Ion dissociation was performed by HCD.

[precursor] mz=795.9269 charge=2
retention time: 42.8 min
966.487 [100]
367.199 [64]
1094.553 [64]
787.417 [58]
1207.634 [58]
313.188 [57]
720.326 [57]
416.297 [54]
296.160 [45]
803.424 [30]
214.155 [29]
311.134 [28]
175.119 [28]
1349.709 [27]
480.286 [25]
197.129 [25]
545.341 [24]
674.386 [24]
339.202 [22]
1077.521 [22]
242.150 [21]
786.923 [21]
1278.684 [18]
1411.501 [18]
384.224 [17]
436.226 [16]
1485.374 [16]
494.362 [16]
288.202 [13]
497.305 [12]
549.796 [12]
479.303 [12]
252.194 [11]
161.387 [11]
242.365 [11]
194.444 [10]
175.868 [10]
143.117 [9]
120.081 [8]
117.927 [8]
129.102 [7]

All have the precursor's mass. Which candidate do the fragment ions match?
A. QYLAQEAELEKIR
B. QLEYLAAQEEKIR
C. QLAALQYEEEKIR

Choice C (QLAALQYEEEKIR).

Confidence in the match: secure, 99%
Labelled peaks: 175.119: y1, 214.155: a2, 242.150: b2, 288.202: y2, 296.160: b3-NH3, 313.188: b3, 367.199: b4-NH3, 384.224: b4, 416.297: y3, 479.303: b5-H2O, 480.286: b5-NH3, 497.305: b5, 545.341: y4, 674.386: y5, 786.923: precursor-H2O²⁺, 787.417: precursor-NH3²⁺, 803.424: y6, 966.487: y7, 1077.521: y8-NH3, 1094.553: y8, 1207.634: y9, 1278.684: y10, 1349.709: y11